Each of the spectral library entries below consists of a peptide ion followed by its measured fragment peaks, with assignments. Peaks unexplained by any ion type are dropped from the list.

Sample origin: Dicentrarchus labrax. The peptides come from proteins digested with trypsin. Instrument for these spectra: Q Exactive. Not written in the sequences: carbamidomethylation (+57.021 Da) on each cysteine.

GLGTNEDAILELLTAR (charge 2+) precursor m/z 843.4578
mz=131.082 intensity=49 label=internal GT-CO
mz=141.066 intensity=26 label=internal GT-H2O
mz=143.118 intensity=224 label=a2
mz=159.076 intensity=72 label=internal GT
mz=171.113 intensity=138 label=b2
mz=175.119 intensity=118 label=y1
mz=216.098 intensity=53 label=internal TN
mz=228.134 intensity=60 label=b3
mz=244.093 intensity=70 label=internal NE
mz=246.156 intensity=66 label=y2
mz=255.108 intensity=39 label=internal GTN-H2O
mz=273.119 intensity=42 label=internal GTN
mz=311.171 intensity=34 label=b4-H2O
mz=329.181 intensity=53 label=b4
mz=347.204 intensity=222 label=y3
mz=356.217 intensity=27 label=internal ILE
mz=359.120 intensity=45 label=internal NED
mz=402.161 intensity=33 label=internal GTNE
mz=425.214 intensity=23 label=b5-H2O
mz=426.198 intensity=60 label=b5-NH3
mz=430.156 intensity=39 label=internal NEDA
mz=460.288 intensity=208 label=y4
mz=554.256 intensity=42 label=b6-H2O
mz=555.240 intensity=63 label=b6-NH3
mz=572.268 intensity=31 label=b6
mz=573.372 intensity=319 label=y5
mz=669.283 intensity=23 label=b7-H2O
mz=670.267 intensity=38 label=b7-NH3
mz=684.403 intensity=25 label=y6-H2O
mz=702.414 intensity=401 label=y6
mz=740.321 intensity=35 label=b8-H2O
mz=741.305 intensity=47 label=b8-NH3
mz=758.331 intensity=32 label=b8
mz=815.498 intensity=999 label=y7
mz=853.406 intensity=32 label=b9-H2O
mz=854.393 intensity=27 label=b9-NH3
mz=928.582 intensity=542 label=y8
mz=999.620 intensity=491 label=y9
mz=1114.647 intensity=617 label=y10
mz=1225.680 intensity=50 label=y11-H2O
mz=1243.689 intensity=292 label=y11
mz=1340.707 intensity=24 label=y12-NH3
mz=1357.733 intensity=232 label=y12
mz=1515.802 intensity=67 label=y14
Match confidence: firm, 99%

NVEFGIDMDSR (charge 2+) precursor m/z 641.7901
mz=102.055 intensity=98 label=imm(E)
mz=112.087 intensity=36 label=imm(R-NH3)
mz=120.081 intensity=324 label=imm(F)
mz=158.093 intensity=41 label=y1-NH3
mz=175.119 intensity=176 label=y1
mz=186.124 intensity=999 label=a2
mz=197.092 intensity=95 label=b2-NH3
mz=201.124 intensity=91 label=internal VE-CO
mz=214.118 intensity=437 label=b2
mz=229.118 intensity=102 label=internal VE
mz=262.151 intensity=500 label=y2
mz=286.141 intensity=37 label=internal GID
mz=326.134 intensity=38 label=b3-NH3
mz=334.139 intensity=42 label=internal EFG
mz=343.161 intensity=190 label=b3
mz=508.218 intensity=195 label=y4
mz=623.245 intensity=208 label=y5
mz=736.330 intensity=60 label=y6
mz=793.349 intensity=343 label=y7
mz=940.418 intensity=380 label=y8
mz=1051.451 intensity=90 label=y9-H2O
mz=1069.461 intensity=255 label=y9
Match confidence: firm, 99%

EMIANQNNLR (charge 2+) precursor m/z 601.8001
mz=84.045 intensity=126 label=imm(E-H2O)
mz=86.097 intensity=999 label=imm(L/I)
mz=102.055 intensity=175 label=a1
mz=175.119 intensity=399 label=y1
mz=233.095 intensity=360 label=a2
mz=243.079 intensity=160 label=b2-H2O
mz=261.090 intensity=554 label=b2
mz=356.164 intensity=197 label=b3-H2O
mz=644.344 intensity=160 label=y5
mz=741.363 intensity=207 label=y6-NH3
mz=758.392 intensity=641 label=y6
mz=829.426 intensity=800 label=y7
mz=942.508 intensity=307 label=y8
Match confidence: firm, 99%

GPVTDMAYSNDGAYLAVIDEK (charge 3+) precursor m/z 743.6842
mz=155.081 intensity=243 label=b2
mz=169.134 intensity=171 label=internal PV-CO
mz=171.113 intensity=83 label=internal AV
mz=185.129 intensity=132 label=internal LA
mz=197.128 intensity=80 label=internal PV
mz=201.123 intensity=411 label=internal VT
mz=202.082 intensity=84 label=internal SN
mz=207.113 intensity=102 label=internal AY-CO
mz=229.118 intensity=283 label=internal ID
mz=235.108 intensity=82 label=internal AY
mz=249.160 intensity=239 label=internal YL-CO
mz=254.150 intensity=125 label=b3
mz=258.145 intensity=296 label=y2-H2O
mz=276.155 intensity=343 label=y2
mz=277.155 intensity=155 label=internal YL
mz=284.197 intensity=99 label=internal LAV
mz=317.109 intensity=72 label=internal SND
mz=337.187 intensity=90 label=b4-H2O
mz=348.192 intensity=100 label=internal AYL
mz=355.197 intensity=70 label=b4
mz=391.182 intensity=388 label=y3
mz=399.224 intensity=74 label=internal AVID
mz=413.203 intensity=109 label=internal PVTD
mz=447.261 intensity=78 label=internal YLAV
mz=470.225 intensity=100 label=b5
mz=504.266 intensity=400 label=y4
mz=601.267 intensity=88 label=b6
mz=603.335 intensity=406 label=y5
mz=654.292 intensity=68 label=b7-H2O
mz=672.302 intensity=105 label=b7
mz=674.371 intensity=999 label=y6
mz=787.456 intensity=502 label=y7
mz=835.364 intensity=84 label=b8
mz=950.519 intensity=335 label=y8
mz=1078.575 intensity=96 label=y10
mz=1279.531 intensity=88 label=b13
Match confidence: firm, 99%